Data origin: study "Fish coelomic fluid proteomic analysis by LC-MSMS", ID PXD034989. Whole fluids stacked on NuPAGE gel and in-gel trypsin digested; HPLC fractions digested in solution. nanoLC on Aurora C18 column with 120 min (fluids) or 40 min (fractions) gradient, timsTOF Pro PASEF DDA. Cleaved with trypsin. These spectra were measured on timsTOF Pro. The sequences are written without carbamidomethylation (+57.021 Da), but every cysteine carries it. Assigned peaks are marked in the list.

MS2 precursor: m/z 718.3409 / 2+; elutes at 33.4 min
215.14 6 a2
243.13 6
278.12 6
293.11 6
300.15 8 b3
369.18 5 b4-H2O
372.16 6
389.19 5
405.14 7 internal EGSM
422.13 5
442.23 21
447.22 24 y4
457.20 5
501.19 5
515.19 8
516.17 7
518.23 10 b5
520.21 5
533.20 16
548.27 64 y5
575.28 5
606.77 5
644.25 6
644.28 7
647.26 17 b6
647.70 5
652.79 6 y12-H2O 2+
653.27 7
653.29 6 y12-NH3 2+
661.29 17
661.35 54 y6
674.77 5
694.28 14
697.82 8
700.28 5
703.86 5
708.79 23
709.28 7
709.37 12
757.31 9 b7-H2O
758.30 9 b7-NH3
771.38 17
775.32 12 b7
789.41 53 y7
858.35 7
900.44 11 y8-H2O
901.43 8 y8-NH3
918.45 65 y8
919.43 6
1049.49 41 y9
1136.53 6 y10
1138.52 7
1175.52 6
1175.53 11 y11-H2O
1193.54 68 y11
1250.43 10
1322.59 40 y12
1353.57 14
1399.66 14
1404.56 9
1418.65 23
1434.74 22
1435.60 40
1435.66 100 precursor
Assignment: LEGSMEQITDQGK (0.99)
Mods: none; Precursor error: +0.8 ppm; Intensity explained: 61%; Observed mass: 1434.667 Da; Order taken from the database: D10-K13